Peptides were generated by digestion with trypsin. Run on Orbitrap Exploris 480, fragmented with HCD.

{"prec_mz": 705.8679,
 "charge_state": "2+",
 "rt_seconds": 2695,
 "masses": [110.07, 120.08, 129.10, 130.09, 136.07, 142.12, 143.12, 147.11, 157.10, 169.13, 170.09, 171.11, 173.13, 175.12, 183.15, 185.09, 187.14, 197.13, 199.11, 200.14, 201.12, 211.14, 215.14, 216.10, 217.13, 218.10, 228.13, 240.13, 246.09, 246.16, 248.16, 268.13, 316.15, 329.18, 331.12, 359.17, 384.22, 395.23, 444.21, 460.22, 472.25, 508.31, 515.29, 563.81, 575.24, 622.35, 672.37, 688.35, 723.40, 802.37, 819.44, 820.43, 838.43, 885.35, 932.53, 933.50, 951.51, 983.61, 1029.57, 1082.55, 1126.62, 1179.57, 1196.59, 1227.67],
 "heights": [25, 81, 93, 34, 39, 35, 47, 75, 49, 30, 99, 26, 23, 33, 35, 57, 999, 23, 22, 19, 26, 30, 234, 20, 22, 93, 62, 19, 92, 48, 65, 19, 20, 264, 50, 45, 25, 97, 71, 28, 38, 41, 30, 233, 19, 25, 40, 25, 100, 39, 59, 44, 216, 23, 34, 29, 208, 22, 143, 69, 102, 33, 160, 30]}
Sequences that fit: {"TINMIDTNLFTK": "99%"}
Mods: none
Chemical formula: C62H103N15O20S
Monoisotopic mass: 1409.7225 Da
Precursor error: -0.9 ppm
Bond coverage: 10 of 11
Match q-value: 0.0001
Order taken from the database: T1-I2
Fragment ions:
147.11: y1
248.16: y2
395.23: y3
508.31: y4
622.35: y5
723.40: y6
838.43: y7
951.51: y8
1082.55: y9
1196.59: y10
215.14: b2
329.18: b3
460.22: b4
129.10: y1-H2O
130.09: y1-NH3
933.50: y8-H2O
1179.57: y10-NH3
197.13: b2-H2O
187.14: a2
200.14: int(IN-CO)
216.10: int(TN)
218.10: int(NM-CO)
228.13: int(IN)
246.09: int(NM)
331.12: int(DTN)
359.17: int(INM)
444.21: int(IDTN)
120.08: imm. F